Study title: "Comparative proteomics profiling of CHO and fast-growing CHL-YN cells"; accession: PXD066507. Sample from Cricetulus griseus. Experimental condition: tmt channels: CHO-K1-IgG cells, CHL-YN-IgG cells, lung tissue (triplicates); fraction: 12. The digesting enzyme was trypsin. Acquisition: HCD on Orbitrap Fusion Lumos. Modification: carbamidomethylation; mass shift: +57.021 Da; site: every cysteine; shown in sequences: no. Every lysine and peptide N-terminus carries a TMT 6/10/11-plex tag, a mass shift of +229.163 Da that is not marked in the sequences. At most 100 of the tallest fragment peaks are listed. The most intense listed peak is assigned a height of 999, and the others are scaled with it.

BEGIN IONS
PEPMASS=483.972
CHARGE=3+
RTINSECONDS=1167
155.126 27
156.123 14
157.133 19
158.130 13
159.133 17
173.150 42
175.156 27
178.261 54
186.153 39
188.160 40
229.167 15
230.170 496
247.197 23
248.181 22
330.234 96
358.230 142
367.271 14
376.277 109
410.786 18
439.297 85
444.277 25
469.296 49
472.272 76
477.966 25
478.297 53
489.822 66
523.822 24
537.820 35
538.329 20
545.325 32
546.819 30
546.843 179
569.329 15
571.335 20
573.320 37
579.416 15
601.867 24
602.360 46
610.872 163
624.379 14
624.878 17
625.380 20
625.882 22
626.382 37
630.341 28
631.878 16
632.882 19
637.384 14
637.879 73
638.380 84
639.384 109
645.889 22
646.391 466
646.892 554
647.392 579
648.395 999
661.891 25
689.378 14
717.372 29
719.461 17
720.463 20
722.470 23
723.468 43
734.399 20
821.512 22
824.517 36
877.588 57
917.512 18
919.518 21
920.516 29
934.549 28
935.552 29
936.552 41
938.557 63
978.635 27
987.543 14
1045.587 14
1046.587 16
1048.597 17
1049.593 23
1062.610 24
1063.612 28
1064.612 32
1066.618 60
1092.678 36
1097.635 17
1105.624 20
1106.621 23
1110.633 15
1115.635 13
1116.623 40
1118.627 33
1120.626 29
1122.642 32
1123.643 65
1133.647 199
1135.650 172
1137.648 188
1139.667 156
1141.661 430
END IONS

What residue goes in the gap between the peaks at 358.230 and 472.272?
A difference of 114.042 is observed; it matches asparagine (N), residue mass 114.043.

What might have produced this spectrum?
  QNTGSKK, 0.99

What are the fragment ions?
  230.170 whole tag
  546.843 y6²⁺
  358.230 b1
  376.277 y1
  330.234 a1
  439.297 y4²⁺
  472.272 b2
  489.822 y5²⁺
  877.588 y4
  478.297 precursor-NH3³⁺
  573.320 b3
  1092.678 y6
  537.820 b6²⁺
  545.325 a3
  717.372 b5
  630.341 b4
  978.635 y5
  477.966 precursor-H2O³⁺
  444.277 a2
  538.329 y6-NH3²⁺
  410.786 y3²⁺
  689.378 a5
  367.271 y2²⁺

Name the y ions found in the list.
y1, y2, y3, y4, y5 and y6.

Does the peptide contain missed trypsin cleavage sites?
Count: 1. Location: after K6.

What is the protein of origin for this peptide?
Heterogeneous nuclear ribonucleoprotein U (Hnrnpu, A0A8C2MT42), residues 674 to 680 (other genes whose proteins hold it: 1).

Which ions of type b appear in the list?
b1, b2, b3, b4, b5 and b6.